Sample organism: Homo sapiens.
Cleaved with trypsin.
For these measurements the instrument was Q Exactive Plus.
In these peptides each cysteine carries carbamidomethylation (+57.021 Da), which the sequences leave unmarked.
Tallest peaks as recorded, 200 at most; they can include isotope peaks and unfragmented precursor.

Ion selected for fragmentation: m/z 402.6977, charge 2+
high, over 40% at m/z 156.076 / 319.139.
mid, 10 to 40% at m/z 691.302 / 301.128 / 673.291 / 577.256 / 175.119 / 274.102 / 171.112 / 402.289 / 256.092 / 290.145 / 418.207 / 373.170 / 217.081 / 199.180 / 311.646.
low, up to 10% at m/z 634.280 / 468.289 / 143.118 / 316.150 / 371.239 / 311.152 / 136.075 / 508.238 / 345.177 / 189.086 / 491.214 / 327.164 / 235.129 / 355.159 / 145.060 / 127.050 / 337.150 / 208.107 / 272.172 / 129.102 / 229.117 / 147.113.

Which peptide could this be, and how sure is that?
IGSEVYH, near certain

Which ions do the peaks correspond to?
127.050	internal GS-H2O
136.075	immonium Y
143.118	a2
145.060	internal GS
156.076	y1
171.112	b2
189.086	internal SE-CO
217.081	internal SE
229.117	internal EV
256.092	internal GSE-H2O
274.102	internal GSE
301.128	y2-H2O
316.150	internal SEV
319.139	y2
337.150	y6-H2O^2
373.170	internal GSEV
418.207	y3
634.280	y5
673.291	y6-H2O
691.302	y6

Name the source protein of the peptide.
Enolase 1 (ENO1, P00924, Saccharomyces cerevisiae), residues 186 to 192.

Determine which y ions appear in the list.
y1, y2, y3, y5 and y6.

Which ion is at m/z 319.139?
The peak at m/z 319.139 comes from y2, that is, the last 2 residues (YH), charge 1+.